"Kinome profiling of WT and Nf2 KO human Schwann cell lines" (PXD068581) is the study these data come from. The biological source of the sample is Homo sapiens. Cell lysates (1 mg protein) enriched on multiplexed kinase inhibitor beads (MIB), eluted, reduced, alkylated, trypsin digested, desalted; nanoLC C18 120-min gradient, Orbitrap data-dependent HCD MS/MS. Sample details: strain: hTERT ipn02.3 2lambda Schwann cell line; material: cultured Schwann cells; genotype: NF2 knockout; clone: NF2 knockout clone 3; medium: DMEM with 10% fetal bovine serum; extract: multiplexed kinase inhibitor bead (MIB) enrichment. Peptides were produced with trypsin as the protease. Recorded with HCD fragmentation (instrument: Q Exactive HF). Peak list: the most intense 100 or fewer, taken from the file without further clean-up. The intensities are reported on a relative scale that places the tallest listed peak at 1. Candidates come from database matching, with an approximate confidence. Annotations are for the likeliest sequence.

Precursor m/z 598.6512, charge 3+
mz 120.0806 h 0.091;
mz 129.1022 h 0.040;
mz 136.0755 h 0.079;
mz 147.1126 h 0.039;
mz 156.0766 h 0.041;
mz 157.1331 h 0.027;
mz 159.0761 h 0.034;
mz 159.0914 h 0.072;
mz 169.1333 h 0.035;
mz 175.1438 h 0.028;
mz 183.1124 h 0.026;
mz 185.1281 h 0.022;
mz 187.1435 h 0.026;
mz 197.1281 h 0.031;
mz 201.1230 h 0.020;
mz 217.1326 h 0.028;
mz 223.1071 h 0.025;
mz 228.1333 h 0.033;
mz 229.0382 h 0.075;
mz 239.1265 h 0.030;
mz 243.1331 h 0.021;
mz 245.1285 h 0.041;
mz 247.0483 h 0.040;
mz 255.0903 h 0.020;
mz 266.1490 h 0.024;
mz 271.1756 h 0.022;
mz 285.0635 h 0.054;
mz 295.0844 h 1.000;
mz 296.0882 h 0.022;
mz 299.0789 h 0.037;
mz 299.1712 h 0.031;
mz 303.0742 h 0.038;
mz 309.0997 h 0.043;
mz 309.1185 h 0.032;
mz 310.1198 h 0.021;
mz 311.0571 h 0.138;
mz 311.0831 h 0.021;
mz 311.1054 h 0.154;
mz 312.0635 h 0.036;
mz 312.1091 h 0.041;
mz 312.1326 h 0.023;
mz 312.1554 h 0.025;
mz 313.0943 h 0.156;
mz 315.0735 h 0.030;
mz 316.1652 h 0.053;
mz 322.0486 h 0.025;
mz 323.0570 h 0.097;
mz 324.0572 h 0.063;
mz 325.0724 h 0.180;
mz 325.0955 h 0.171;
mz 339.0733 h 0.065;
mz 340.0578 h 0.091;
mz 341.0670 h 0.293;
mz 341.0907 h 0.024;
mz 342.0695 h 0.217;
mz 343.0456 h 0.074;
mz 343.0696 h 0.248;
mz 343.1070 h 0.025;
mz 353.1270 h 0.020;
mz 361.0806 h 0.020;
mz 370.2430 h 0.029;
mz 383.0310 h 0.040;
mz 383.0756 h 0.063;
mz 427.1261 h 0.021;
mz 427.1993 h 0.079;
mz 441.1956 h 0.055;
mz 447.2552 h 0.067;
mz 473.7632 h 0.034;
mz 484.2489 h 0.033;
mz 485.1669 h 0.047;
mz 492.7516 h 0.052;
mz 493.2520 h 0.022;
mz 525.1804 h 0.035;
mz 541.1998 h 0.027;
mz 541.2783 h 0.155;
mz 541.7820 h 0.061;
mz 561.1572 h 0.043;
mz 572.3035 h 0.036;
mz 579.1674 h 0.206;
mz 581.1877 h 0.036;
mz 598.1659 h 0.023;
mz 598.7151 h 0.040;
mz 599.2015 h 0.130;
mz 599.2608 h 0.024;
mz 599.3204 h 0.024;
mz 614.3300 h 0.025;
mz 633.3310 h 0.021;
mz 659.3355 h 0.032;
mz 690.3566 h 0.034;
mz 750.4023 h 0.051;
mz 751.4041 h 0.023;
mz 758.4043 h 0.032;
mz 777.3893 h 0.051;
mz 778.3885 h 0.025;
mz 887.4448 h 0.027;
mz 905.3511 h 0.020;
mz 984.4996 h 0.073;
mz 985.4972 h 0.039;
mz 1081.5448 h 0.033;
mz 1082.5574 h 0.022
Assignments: y1 +K at 147.1126; y5 at 572.3035; y6 +S at 659.3355; y7 +V at 758.4043; y8 +E at 887.4448; y9 +P at 984.4996; y9²⁺ at 492.7516; y10 +P at 1081.5448; y10²⁺ at 541.2783; b3 +LGG at 228.1333; b4 +A at 299.1712; y1-H2O at 129.1022; y2-NH3 at 201.1230; a4 at 271.1756; imm. F at 120.0806; y9²⁺ M+1 at 493.2520; y10²⁺ M+1 at 541.7820; y9 M+1 at 985.4972; y10 M+1 at 1082.5574
Proposed peptide: LGGAVPFAPPEVSPEQAK [0.90]
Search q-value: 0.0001; From protein: Uncharacterized protein FLJ45252 (Q6ZSR9); Location: 81-98; Order not fixed by the main ion series: L1-G3, V5-A8, P14-A17